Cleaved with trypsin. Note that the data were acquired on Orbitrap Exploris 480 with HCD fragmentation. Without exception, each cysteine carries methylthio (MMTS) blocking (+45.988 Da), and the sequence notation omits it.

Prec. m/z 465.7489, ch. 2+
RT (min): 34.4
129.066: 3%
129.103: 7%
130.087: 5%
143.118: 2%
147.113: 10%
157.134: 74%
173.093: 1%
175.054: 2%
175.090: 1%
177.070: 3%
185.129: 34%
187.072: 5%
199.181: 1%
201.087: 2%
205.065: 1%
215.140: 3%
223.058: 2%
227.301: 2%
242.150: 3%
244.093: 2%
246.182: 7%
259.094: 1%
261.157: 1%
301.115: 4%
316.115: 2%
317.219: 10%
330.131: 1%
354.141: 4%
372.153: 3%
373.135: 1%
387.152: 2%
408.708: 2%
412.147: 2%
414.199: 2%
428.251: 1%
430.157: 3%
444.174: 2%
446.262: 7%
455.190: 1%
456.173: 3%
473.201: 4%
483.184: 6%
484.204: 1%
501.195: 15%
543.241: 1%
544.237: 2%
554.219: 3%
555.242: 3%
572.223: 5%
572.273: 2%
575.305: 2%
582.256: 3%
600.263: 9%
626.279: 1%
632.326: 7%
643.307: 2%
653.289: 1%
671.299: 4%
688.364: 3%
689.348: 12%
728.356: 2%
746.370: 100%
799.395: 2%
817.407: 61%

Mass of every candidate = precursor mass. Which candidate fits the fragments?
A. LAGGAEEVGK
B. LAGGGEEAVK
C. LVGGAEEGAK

B = LAGGGEEAVK. Number of matched b and y ions: 7 for A, 11 for B and 2 for C.

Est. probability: 99%
Matched peaks:
internal AG	129.066
y1-H2O	129.103
y1-NH3	130.087
y1	147.113
a2	157.134
internal EA-CO	173.093
b2	185.129
internal GE	187.072
internal EA	201.087
b3	242.150
internal GGE	244.093
y2	246.182
internal EE	259.094
internal GGGE	301.115
internal GEE	316.115
y3	317.219
internal EEA	330.131
internal GGEE	373.135
internal GEEA	387.152
y4-H2O	428.251
y4	446.262
y5	575.305
y6	632.326
y7	689.348
y8-H2O	728.356
y8	746.370
y9-H2O	799.395
y9	817.407